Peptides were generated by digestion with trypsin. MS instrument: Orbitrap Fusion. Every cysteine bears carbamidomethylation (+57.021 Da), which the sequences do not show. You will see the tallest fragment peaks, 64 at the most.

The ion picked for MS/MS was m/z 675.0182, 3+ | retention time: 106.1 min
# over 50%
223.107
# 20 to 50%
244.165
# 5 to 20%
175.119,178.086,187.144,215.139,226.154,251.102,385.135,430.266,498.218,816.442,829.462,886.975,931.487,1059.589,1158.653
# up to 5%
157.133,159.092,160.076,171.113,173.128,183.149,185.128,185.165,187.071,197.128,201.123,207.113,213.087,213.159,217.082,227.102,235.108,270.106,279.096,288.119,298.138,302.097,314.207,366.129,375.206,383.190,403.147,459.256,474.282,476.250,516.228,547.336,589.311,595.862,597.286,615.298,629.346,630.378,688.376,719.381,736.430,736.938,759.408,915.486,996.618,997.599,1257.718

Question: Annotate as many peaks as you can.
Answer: 244.17 = y2, 375.21 = y3, 476.25 = y4, 931.49 = y8, 1059.59 = y9, 1158.65 = y10, 1257.72 = y11, 736.43 = y13++, 829.46 = y15++, 886.98 = y16++, 251.10 = b2, 366.13 = b3, 226.15 = y2-H2O, 223.11 = a2, 185.17 = LV-CO internal, 187.07 = GE internal, 187.14 = TL-CO internal, 197.13 = TL-H2O internal, 213.16 = LV internal, 215.14 = TL internal, 270.11 = GET-H2O internal, 279.10 = YD internal, 288.12 = GET internal, 302.10 = DGE internal, 314.21 = TLV internal, 403.15 = DGET internal, 736.94 = y13++ M+1

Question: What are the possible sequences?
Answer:
1. SYDGETLVVKDLNLTMPK - firm

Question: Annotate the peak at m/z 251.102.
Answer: m/z 251.102 is labelled b2, which refers to the first 2 residues (SY), charge 1+.

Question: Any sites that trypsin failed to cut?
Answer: 1 (after K10).